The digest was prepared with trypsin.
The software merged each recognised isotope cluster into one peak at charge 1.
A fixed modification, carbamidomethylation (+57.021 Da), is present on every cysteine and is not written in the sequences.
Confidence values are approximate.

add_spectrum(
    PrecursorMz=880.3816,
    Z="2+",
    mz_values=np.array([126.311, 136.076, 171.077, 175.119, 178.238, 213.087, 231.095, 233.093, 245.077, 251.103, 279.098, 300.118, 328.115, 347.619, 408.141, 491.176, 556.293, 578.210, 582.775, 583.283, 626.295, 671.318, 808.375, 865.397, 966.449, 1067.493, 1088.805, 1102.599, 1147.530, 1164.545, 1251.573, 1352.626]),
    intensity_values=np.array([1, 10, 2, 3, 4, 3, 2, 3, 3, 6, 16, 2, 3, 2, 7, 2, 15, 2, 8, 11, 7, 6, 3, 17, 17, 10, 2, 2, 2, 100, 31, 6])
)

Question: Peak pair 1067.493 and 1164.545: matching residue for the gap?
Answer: The separation is 97.052, consistent with proline (P) at residue mass 97.053.

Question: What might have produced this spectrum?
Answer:
1. YDETSPTTGHDFFSR [almost certain]

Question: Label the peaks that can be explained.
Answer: 136.076 -> Imm-Y, 175.119 -> y1, 245.077 -> internal-DE, 251.103 -> a2, 279.098 -> b2, 408.141 -> b3, 491.176 -> b4-H2O, 556.293 -> y4, 578.210 -> b5-H2O, 582.775 -> y10(2+), 626.295 -> y11(2+), 671.318 -> y5, 808.375 -> y6, 865.397 -> y7, 966.449 -> y8, 1067.493 -> y9, 1147.530 -> y10-NH3, 1164.545 -> y10, 1251.573 -> y11, 1352.626 -> y12

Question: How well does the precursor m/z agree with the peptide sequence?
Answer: The deviation from the calculated m/z of 880.3815 is +0.1 ppm.

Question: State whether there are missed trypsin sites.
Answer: No missed sites.